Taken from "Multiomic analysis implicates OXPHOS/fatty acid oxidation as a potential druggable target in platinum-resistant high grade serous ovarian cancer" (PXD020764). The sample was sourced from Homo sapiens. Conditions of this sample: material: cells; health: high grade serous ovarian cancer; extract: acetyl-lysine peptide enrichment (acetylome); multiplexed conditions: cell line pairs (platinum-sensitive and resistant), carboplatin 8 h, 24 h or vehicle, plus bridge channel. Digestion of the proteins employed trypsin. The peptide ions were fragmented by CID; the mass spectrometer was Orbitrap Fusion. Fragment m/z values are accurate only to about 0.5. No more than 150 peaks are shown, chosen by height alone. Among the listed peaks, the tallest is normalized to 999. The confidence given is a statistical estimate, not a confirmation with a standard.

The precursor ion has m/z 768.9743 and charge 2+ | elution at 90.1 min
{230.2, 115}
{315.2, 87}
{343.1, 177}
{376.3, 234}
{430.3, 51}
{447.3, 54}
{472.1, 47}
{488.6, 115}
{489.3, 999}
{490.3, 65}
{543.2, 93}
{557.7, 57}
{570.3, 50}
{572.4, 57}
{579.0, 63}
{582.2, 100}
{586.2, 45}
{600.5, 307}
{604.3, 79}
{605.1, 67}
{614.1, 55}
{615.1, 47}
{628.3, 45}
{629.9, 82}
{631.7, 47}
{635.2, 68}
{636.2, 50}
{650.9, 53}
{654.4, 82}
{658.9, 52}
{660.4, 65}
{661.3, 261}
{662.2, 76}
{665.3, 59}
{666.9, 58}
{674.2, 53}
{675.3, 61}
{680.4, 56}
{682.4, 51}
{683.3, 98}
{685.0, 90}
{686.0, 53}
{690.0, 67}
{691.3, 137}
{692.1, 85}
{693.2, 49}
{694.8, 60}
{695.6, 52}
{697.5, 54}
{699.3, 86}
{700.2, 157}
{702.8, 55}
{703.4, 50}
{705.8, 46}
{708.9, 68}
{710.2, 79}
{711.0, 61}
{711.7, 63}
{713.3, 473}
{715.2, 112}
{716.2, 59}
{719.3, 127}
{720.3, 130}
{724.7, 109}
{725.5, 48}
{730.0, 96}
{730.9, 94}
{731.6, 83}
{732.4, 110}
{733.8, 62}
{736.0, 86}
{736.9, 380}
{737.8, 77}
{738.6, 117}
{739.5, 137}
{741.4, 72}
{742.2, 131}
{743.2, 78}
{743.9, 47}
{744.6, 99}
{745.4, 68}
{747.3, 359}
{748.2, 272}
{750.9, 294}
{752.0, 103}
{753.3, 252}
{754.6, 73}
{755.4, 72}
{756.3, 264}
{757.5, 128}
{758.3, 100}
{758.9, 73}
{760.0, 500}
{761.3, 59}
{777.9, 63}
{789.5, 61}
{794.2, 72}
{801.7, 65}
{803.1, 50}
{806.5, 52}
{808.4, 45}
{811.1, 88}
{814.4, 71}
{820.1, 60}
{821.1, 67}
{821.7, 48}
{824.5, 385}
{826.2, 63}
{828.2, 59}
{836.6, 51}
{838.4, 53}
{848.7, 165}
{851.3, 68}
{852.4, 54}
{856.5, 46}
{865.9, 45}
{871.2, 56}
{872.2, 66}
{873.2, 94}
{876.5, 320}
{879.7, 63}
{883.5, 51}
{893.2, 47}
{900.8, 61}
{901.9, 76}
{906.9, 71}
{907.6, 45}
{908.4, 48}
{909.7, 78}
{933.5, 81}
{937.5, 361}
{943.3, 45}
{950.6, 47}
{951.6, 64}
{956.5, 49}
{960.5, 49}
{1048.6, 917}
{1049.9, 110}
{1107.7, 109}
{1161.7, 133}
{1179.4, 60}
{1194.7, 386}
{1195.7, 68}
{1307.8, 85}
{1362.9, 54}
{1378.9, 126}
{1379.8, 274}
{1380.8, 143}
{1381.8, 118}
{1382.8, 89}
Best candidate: (tmt)-ISK(ac)LYGDLK(tmt)
Confidence in the match: 0.99
Other candidates: nothing close
Mods: a TMT 6/10/11-plex tag on the N-terminus, acetylation on K3 and a TMT 6/10/11-plex tag on K9
Mass error: +0.8 ppm
Cleavages seen: 8 of 8
Species: Homo sapiens
Residues the ladder does not order: none
Labelled peaks: y1 376.3, y2 489.3, y3 604.3, y4 661.3, y5 824.5, y6 937.5, y7 1107.7, y8 1194.7, b1 343.1, b2 430.3, b3 600.5, b4 713.3, b5 876.5, b6 933.5, b7 1048.6, b8 1161.7, y5-H2O 806.5, a1 315.2, a3 572.4, parent-H2O 2+ 760.0, y2 iso1 490.3, y4 iso1 662.2, y8 iso1 1195.7